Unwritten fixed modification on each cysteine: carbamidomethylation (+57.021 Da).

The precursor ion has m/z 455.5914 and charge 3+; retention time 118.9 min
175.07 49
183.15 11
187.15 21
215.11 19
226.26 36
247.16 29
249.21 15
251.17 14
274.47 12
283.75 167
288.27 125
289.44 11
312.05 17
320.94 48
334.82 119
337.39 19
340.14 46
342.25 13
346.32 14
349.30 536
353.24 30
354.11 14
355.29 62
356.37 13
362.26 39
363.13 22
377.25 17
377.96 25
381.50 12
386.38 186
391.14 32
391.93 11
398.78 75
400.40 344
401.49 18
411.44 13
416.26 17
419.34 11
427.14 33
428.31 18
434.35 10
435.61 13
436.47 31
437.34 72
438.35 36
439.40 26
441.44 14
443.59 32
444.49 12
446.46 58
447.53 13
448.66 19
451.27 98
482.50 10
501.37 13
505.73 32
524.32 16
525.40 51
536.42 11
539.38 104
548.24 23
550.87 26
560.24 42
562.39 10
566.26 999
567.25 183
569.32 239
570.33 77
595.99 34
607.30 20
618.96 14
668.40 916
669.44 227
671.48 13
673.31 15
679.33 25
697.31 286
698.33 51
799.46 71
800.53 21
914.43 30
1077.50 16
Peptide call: KLIVDVMDYIR (99%)
PTMs: none
Elemental formula: C62H105N15O17S
Mass error: -0.7 ppm
Matched intensity: 80%
Bonds covered: 7 of 10
Neutral mass: 1363.752 Da
Residues whose order the peaks leave open: K1-I3, V4-D5
Peak assignments:
m/z 175.07: y1
m/z 226.26: y3(2+)
m/z 283.75: y4(2+)
m/z 288.27: y2
m/z 334.82: b6(2+)
m/z 340.14: y5-H2O(2+)
m/z 349.30: y5(2+)
m/z 355.29: b3
m/z 356.37: b3 M+1
m/z 398.78: y6(2+)
m/z 400.40: b7(2+)
m/z 437.34: b4-NH3
m/z 451.27: y3
m/z 505.73: y8(2+)
m/z 539.38: b9(2+)
m/z 548.24: y4-H2O
m/z 566.26: y4
m/z 567.25: y4 M+1
m/z 569.32: b5
m/z 570.33: b5 M+1
m/z 595.99: b10(2+)
m/z 668.40: b6
m/z 669.44: b6 M+1
m/z 679.33: y5-H2O
m/z 697.31: y5
m/z 698.33: y5 M+1
m/z 799.46: b7
m/z 800.53: b7 M+1
m/z 914.43: b8

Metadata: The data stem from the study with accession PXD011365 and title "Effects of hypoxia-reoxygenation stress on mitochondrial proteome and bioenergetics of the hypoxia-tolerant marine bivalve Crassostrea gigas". The specimen is from Magallana gigas. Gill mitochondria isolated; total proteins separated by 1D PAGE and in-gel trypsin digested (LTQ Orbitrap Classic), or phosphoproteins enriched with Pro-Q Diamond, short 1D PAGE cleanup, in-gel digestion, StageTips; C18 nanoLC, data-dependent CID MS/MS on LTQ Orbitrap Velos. Conditions of this sample: material: gill mitochondria; extract: phosphoprotein-enriched mitochondrial proteins. Proteolysis was carried out with trypsin. Peptide fragmentation: CID. Low-resolution MS/MS; allow 0.5 m/z on fragment masses.